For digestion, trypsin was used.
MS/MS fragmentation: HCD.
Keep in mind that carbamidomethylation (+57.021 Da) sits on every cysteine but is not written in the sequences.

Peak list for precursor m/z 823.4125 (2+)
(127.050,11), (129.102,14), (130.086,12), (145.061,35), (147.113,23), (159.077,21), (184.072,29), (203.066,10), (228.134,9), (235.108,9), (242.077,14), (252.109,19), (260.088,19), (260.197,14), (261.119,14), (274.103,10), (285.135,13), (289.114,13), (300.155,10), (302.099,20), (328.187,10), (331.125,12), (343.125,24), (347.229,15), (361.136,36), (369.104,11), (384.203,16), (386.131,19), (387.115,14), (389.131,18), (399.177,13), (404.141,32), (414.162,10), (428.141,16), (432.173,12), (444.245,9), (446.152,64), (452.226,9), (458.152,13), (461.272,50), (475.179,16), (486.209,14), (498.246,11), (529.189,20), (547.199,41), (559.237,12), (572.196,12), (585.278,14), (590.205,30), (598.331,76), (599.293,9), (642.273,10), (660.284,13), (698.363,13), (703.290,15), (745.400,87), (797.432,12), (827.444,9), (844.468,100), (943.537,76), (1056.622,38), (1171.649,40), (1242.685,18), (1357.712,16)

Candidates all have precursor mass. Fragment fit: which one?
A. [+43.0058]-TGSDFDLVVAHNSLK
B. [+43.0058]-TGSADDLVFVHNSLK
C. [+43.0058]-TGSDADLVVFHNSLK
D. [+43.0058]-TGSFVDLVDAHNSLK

Candidate C. Totals of matched b and y ions: 10 for A, 15 for B, 18 for C and 8 for D.

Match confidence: confident, 99%
Ion assignments: 147.113 [y1 +K] | 260.197 [y2 +L] | 347.229 [y3 +S] | 461.272 [y4 +N] | 598.331 [y5 +H] | 745.400 [y6 +F] | 844.468 [y7 +V] | 943.537 [y8 +V] | 1056.622 [y9 +L] | 1171.649 [y10 +D] | 1242.685 [y11 +A] | 1357.712 [y12 +D] | 145.061 [b1 +[+43.0058]-T] | 289.114 [b3 +GS] | 404.141 [b4 +D] | 475.179 [b5 +A] | 590.205 [b6 +D] | 703.290 [b7 +L] | 129.102 [y1-H2O] | 130.086 [y1-NH3] | 444.245 [y4-NH3] | 827.444 [y7-NH3] | 184.072 [b2-H2O] | 386.131 [b4-H2O] | 572.196 [b6-H2O] | 261.119 [a3] | 203.066 [internal SD] | 242.077 [internal GSD-H2O] | 252.109 [internal HN] | 260.088 [internal GSD] | 274.103 [internal SDA] | 285.135 [internal FH] | 300.155 [internal ADL] | 302.099 [internal DAD] | 328.187 [internal DLV] | 331.125 [internal GSDA] | 384.203 [internal VFH] | 389.131 [internal SDAD] | 399.177 [internal FHN] | 452.226 [internal HNSL] | 486.209 [internal FHNS] | 498.246 [internal VFHN]